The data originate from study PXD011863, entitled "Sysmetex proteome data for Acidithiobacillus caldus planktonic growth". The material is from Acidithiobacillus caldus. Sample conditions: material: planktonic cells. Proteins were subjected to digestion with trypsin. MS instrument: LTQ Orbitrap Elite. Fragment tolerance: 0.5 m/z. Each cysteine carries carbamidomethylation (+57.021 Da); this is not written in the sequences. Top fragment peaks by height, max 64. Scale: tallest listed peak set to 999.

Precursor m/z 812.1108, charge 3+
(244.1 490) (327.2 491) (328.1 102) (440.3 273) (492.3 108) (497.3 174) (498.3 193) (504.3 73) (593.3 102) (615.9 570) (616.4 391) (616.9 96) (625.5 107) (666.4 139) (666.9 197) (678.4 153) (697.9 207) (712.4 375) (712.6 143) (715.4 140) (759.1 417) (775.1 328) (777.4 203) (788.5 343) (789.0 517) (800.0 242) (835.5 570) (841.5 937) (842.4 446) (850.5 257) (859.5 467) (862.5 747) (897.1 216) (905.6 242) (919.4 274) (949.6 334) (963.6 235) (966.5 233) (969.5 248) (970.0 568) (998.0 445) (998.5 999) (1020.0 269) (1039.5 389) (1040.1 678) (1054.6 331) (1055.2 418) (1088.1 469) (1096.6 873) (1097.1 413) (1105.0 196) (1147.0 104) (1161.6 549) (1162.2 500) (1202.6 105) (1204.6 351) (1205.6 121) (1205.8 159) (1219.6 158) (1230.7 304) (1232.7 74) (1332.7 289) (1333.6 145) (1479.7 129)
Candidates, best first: {"(+43.01)-VAIIGQSFPFTPIANPAYFIPK": "90%"}
Modified residues: carbamylation on the N-terminus; Molecular formula: C119H176N26O29; Share of listed intensity explained: 44%; Neutral mass: 2433.311 Da; Order taken from the database: A2-I3, P9-F10, P12-A14, P16-Y18, P21-K22
Peak assignments: 244.1 is y2, 504.3 is y4, 835.5 is y7, 949.6 is y8, 1230.7 is y11, 615.9 is y11^2, 666.9 is y12^2, 788.5 is y14^2, 905.6 is y16^2, 969.5 is y17^2, 998.0 is y18^2, 1054.6 is y19^2, 1147.0 is y21^2, 327.2 is b3, 440.3 is b4, 497.3 is b5, 625.5 is b6, 712.4 is b7, 859.5 is b8, 1204.6 is b11, 1039.5 is b19^2, 1096.6 is b20^2, 841.5 is b8-H2O, 842.4 is b8-H2O isotope, 1205.6 is b11 isotope